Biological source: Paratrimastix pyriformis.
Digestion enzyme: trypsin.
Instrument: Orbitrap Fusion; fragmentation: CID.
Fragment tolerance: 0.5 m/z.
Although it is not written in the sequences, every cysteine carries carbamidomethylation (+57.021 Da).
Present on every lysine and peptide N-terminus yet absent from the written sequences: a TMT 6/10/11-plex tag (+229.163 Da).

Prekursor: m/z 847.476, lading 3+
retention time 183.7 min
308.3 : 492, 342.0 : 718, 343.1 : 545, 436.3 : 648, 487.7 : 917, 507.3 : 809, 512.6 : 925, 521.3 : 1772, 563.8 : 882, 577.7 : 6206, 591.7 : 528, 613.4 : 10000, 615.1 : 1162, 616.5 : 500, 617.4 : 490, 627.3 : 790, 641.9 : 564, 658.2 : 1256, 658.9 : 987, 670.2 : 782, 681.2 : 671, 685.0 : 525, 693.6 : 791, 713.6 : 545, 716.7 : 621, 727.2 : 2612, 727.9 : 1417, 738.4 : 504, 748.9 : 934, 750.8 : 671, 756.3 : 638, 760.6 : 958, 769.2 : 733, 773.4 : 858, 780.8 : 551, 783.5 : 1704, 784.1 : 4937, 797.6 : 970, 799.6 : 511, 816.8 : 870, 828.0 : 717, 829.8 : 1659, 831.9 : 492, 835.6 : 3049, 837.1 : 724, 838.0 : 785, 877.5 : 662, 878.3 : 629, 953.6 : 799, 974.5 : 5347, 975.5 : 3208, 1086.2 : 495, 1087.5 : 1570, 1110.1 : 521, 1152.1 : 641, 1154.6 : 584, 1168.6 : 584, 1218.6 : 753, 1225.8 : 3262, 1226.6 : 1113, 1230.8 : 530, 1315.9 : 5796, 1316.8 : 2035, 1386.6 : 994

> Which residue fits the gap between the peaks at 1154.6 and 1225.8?
It works out to 71.2, which fits alanine (A) (residue mass 71.0).

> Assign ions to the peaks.
436.3 b5²⁺, 487.7 y8²⁺, 521.3 b7²⁺, 577.7 b8²⁺, 613.4 b9²⁺, 658.2 y11²⁺, 685.0 y12-H2O²⁺, 727.9 b11²⁺, 784.1 b12²⁺, 835.6 y15²⁺, 877.5 y7, 953.6 b15²⁺, 974.5 y8, 975.5 y8 iso1, 1087.5 y9, 1110.1 b18²⁺, 1154.6 b8, 1218.6 y10, 1225.8 b9, 1226.6 b9 iso1, 1315.9 y11, 1316.8 y11 iso1, 1386.6 y12

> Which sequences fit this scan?
RQDLEGLIAPMLPELEALFR (confidence 0.99)